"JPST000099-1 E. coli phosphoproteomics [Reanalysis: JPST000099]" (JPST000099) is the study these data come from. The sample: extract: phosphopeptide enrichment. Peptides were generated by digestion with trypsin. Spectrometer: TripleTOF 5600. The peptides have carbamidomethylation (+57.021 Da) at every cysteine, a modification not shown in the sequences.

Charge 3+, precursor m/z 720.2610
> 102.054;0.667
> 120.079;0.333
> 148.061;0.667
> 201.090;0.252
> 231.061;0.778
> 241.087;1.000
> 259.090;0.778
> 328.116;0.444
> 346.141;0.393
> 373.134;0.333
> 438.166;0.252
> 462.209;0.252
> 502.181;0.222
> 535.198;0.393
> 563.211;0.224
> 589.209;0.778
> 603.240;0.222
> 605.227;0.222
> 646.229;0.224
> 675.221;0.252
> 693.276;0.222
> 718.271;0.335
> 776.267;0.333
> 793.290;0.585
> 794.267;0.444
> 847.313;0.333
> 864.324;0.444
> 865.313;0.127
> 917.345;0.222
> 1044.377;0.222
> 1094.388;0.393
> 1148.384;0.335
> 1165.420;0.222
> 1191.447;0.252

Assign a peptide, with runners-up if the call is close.
1. DDFANETADDAEAGDSEEEE | 99%

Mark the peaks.
b2 231.061, y2-H2O 259.090, immonium E 102.054, y1 148.061, b7 793.290, y7 794.267, b8 864.324, y4 535.198, b10 1094.388, b11-NH3 1148.384, immonium F 120.079, int(ADDA) 373.134, b7-NH3 776.267, b8-NH3 847.313, b6-NH3 675.221, b5 563.211, b11 1165.420, y8 865.313